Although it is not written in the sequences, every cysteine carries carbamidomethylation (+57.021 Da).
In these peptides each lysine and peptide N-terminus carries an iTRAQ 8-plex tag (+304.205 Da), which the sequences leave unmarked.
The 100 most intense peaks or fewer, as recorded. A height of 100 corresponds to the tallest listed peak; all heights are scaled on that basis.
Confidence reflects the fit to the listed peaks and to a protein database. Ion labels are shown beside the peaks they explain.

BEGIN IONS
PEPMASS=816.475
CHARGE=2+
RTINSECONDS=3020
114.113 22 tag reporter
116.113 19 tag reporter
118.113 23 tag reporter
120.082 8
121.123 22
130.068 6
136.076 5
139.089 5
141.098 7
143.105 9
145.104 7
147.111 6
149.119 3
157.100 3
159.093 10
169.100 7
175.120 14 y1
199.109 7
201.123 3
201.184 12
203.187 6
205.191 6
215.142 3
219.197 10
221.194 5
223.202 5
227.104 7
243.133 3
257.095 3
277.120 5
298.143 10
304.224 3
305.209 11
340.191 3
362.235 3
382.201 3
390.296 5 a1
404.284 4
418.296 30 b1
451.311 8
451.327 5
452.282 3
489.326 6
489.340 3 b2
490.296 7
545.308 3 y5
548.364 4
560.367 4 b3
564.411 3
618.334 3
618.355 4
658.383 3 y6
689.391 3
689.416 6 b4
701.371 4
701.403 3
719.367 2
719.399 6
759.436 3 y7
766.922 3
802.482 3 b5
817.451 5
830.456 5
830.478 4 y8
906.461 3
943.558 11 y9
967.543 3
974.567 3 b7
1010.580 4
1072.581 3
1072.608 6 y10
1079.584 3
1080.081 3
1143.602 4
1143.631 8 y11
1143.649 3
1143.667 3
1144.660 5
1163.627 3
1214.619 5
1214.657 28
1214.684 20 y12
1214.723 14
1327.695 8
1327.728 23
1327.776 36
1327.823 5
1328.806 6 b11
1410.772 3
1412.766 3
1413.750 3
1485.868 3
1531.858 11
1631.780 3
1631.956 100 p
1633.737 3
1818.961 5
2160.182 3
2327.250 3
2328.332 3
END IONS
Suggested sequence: LAAELATLGALER
Posterior probability: 0.90
Runners-up: none
Modifications: only the fixed ones
Elemental formula: C65[13C]7H126N19[15N]O22
Explained intensity: 38%
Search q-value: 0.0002
Protein match: Family with sequence similarity 98 member C (IFRD2, A0ABI8AH23)
Residues: 169-181
Species: Felis catus
Neutral mass: 1630.935 Da

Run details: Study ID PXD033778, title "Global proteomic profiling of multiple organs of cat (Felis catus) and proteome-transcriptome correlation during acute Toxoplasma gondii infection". The sample comes from Felis catus. Conditions of this sample: time: 7 days post-infection. The protein sample was treated with trypsin for digestion. The instrument was TripleTOF 5600.